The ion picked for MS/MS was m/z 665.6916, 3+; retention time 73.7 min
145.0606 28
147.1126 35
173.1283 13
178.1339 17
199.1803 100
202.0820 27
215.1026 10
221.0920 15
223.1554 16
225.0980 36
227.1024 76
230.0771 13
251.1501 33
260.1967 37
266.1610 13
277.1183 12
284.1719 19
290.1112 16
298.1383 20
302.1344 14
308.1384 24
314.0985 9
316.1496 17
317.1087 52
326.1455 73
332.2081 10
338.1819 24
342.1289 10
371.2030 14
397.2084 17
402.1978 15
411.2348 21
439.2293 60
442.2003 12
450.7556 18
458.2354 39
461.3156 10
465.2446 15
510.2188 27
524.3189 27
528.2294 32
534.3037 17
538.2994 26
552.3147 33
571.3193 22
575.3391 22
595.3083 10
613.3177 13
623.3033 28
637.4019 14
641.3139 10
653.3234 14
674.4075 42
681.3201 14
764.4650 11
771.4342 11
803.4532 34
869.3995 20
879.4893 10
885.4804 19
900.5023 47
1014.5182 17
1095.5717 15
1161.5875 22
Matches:
1. LITSHLVDTDPEVDSIIK (99%)
Modifications: none
Molecular formula: C88H147N21O31
Theoretical neutral mass: 1994.0572 Da
Share of listed intensity explained: 47%
Protein's organism: Saccharomyces cerevisiae
Stretches of unproven order: L1-H5, L6-V7, T9-D10, D14-I16
Annotated peaks:
ion	m/z
y1 +K	147.11
y2 +I	260.20
y5 +DSI	575.34
y6 +V	674.41
y7 +E	803.45
y8 +P	900.50
y8^2	450.76
b5	552.31
b7 +LV	764.47
b8 +D	879.49
b10 +TD	1095.57
b5-H2O	534.30
a2	199.18
a5	524.32
int. VDT-H2O	298.14
int. VDS	302.13
int. VDT	316.15
int. TSH	326.15
int. SHL	338.18
int. DPE	342.13
int. ITSH	439.23
int. HLVD	465.24
int. PEVDS	528.23
int. PEVDSI	641.31

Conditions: The origin of the sample is Saccharomyces cerevisiae. Cleavage enzyme: trypsin. Instrument of acquisition: Q Exactive HF.